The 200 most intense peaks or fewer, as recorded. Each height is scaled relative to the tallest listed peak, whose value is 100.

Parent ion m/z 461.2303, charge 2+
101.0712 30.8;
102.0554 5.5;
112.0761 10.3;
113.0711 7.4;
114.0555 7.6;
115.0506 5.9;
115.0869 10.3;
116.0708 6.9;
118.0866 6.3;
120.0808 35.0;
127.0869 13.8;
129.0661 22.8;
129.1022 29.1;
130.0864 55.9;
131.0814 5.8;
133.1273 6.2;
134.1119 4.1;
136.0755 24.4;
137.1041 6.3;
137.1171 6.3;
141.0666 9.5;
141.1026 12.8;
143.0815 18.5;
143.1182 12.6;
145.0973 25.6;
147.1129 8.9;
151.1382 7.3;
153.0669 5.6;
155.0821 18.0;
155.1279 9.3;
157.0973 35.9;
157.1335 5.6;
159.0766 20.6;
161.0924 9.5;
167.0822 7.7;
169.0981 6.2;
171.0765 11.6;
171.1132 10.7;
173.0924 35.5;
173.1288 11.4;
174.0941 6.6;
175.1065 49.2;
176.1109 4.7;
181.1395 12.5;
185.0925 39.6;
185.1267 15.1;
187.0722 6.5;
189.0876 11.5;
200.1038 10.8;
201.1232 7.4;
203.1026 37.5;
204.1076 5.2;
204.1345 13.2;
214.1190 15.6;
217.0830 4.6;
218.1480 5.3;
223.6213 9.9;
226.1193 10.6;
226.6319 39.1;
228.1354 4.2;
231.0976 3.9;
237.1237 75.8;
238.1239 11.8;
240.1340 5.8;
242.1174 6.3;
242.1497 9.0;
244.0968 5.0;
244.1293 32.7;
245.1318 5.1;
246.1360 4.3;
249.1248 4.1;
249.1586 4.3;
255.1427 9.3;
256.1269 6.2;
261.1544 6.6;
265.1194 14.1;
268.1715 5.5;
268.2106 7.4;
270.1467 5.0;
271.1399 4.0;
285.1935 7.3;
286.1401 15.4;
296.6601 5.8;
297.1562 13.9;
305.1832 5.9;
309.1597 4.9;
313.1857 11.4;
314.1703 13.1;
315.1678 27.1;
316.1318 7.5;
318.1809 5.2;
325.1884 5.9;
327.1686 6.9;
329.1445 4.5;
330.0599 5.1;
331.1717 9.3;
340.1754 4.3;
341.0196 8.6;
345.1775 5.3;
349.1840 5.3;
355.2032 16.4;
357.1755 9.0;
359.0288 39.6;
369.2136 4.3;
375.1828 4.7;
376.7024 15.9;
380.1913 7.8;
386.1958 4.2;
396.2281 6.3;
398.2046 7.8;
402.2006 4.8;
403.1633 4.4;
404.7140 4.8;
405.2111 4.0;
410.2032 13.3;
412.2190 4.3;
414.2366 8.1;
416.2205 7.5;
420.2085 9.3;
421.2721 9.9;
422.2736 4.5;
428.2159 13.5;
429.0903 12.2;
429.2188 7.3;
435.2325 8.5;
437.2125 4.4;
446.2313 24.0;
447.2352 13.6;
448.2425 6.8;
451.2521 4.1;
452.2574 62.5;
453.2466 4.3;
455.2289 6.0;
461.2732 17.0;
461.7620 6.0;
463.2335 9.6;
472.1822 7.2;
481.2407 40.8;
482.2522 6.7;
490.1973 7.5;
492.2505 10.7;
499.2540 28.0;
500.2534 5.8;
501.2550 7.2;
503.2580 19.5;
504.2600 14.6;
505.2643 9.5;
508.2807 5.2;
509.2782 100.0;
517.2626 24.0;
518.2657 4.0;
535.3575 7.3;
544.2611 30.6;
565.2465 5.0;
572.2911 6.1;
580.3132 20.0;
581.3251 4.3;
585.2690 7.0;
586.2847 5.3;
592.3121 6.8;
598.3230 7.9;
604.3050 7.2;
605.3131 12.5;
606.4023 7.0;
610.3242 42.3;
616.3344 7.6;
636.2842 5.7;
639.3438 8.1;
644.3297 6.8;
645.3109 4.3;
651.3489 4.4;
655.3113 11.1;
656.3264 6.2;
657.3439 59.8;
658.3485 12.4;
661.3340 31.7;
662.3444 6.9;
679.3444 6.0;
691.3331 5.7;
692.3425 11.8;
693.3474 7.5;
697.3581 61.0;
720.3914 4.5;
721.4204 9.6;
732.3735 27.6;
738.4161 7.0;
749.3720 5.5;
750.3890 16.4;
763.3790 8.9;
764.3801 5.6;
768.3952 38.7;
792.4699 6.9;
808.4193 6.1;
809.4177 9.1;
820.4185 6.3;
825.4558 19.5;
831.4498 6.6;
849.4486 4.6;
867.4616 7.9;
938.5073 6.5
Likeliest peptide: TYITEER(+10.01) (low, 50%); or none of these (low, 50%)
Peaks accounted for: 185.1267 y1; 314.1703 y2; 544.2611 y4; 657.3439 y5; 820.4185 y6; 265.1194 b2; 402.2006 y6-NH3^2+; 237.1237 a2; 102.0554 immonium E; 136.0755 immonium Y; 658.3485 y5 isotope

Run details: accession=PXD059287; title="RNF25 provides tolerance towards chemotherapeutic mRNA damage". The analysed material came from Homo sapiens. Sample details: strain: HAP1; material: cells; dose: 5 µM; time: 4 hours; extract: diGly (ubiquitin remnant) peptide enrichment. The peptides result from digestion with trypsin. Spectra were acquired by HCD fragmentation; the instrument was Q Exactive Plus.